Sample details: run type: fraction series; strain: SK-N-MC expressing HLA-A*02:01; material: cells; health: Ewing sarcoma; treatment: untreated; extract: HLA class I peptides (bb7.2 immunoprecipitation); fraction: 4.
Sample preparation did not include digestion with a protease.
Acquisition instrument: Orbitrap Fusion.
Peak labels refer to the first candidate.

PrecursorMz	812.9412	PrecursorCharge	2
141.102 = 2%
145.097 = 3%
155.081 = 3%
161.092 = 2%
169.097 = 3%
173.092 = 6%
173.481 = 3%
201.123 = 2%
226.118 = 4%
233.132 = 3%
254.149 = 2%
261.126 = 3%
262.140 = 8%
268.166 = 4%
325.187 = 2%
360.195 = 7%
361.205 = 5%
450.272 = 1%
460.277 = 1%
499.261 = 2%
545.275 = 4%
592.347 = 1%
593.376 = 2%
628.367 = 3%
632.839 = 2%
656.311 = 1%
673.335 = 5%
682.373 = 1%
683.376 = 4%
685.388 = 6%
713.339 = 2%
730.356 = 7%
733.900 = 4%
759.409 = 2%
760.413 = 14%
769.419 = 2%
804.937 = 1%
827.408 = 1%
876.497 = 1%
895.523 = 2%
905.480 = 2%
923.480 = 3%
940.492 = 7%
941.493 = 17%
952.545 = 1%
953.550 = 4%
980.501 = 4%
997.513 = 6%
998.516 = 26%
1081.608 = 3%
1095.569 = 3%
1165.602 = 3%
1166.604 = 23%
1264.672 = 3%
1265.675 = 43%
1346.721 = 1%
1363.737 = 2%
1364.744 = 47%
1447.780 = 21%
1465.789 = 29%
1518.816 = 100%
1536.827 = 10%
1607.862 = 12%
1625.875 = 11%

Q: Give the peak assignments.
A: 1364.744 is y16, 1265.675 is y15, 262.140 is y3, 730.356 is b8, 940.492 is b10, 360.195 is b3, 173.092 is int. TA, 685.388 is y8, 997.513 is b11, 673.335 is b7, 361.205 is y4, 226.118 is int. AGP, 545.275 is b5, 268.166 is int. GPL, 1264.672 is b14, 169.097 is int. PA, 1165.602 is b13, 261.126 is b2, 155.081 is int. GP, 145.097 is int. TA-CO, 233.132 is a2, 628.367 is y7, 161.092 is y2, 1363.737 is b15, 325.187 is int. GPLG, 141.102 is int. PA-CO, 201.123 is int. VT, 895.523 is y10, 1346.721 is b15-NH3, 656.311 is b7-NH3, 952.545 is y11, 827.408 is b9, 876.497 is b10-CH4SO, 460.277 is y5

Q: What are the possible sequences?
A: M[Oxidation]LVGQGAGPLGPAVVTAA
Est. probability: 0.99
Runners-up: none in contention